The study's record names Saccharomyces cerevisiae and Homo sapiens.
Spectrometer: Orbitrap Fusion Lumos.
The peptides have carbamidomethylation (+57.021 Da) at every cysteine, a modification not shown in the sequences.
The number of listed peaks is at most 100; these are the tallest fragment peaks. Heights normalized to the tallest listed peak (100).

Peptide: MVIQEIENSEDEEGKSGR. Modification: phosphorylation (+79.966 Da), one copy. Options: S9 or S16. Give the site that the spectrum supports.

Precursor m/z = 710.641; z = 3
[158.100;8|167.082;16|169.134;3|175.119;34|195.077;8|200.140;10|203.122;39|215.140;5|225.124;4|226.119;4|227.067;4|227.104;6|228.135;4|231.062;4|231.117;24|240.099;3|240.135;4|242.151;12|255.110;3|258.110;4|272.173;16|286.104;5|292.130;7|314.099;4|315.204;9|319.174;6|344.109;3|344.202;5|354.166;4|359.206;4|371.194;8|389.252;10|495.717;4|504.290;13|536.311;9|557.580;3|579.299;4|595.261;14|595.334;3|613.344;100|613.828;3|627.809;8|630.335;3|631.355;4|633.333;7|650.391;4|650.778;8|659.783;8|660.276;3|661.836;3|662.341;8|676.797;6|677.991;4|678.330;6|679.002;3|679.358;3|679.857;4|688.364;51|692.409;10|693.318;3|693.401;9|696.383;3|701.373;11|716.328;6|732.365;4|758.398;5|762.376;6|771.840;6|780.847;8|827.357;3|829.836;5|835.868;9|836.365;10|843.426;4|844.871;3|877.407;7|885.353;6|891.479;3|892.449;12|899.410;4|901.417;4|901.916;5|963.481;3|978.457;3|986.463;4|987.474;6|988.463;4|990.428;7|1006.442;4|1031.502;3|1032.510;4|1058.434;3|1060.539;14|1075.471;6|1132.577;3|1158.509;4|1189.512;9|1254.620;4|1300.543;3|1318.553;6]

The ions y5 at 504.290, y6 at 633.333 and y8 at 877.407 fit S9 and not S16. Answer: S9 (MVIQEIENS[Phospho]EDEEGKSGR).

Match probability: 99%
Fragment assignments:
y1: 175.12
a2: 203.12
b2: 231.12
y3: 319.17
b3: 344.20
internal-IQE: 371.19
y5: 504.29
y11-H3PO4²⁺: 595.26
y6: 633.33
y12-H3PO4²⁺: 659.78
y12-H3PO4²⁺ M+1: 660.28
prec-H3PO4³⁺: 677.99
prec-H3PO4³⁺ M+1: 678.33
b6-H2O: 696.38
y13-H3PO4²⁺: 716.33
y7: 762.38
y14-H3PO4²⁺: 780.85
y14²⁺: 829.84
b7: 843.43
y15-H3PO4²⁺: 844.87
y8: 877.41
y15-NH3²⁺: 885.35
y16-H3PO4²⁺: 901.42
y16-H3PO4²⁺ M+1: 901.92
y9: 1006.44
y10-H3PO4: 1075.47
y11-H3PO4: 1189.51
y12-H3PO4: 1318.55